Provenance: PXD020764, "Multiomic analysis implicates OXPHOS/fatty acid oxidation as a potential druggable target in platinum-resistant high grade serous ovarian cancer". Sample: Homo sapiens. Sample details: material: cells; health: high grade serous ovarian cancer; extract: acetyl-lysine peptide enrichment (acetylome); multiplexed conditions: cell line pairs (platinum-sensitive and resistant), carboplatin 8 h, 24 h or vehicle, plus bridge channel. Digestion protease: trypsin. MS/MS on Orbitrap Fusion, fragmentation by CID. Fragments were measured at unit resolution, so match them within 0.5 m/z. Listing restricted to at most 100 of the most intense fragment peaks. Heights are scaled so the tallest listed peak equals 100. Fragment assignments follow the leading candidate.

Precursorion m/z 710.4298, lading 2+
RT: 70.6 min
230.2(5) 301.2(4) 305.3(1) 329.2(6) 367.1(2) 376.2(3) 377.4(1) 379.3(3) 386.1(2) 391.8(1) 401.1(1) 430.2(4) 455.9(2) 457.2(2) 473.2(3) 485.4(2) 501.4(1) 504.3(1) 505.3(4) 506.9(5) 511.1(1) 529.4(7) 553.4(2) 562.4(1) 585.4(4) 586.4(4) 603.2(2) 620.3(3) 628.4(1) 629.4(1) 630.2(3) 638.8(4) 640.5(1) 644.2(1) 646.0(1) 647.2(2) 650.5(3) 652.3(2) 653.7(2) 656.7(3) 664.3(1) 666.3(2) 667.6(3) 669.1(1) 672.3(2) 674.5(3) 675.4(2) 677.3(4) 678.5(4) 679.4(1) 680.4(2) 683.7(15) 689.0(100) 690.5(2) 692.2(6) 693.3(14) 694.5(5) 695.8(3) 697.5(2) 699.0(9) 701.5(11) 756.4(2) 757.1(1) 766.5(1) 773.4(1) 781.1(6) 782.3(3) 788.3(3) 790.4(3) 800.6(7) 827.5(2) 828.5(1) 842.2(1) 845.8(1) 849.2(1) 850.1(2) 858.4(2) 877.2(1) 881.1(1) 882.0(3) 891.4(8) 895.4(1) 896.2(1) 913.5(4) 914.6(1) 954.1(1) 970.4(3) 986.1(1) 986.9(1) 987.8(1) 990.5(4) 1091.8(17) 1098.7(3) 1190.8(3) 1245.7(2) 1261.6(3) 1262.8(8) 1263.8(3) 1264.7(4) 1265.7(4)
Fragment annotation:
ion	m/z
y9	1091.8
precursor-H2O++	701.5
y7	891.4
b3	529.4
b5	800.6
b1	329.2
b6	913.5
y8	990.5
b2	430.2
a1	301.2
b8	1098.7
y5	620.3
b4	630.2
y6	790.4
b6 M+1	914.6
Candidates:
  (tmt)-VTVTK(ac)LGQFR (confident)
Backbone bonds with an ion: 7 of 9 | Source protein: DNA repair protein XRCC1 (XRCC1, P18887) | Location: 165-174 | Protein's organism: Homo sapiens | Observed mass: 1418.845 Da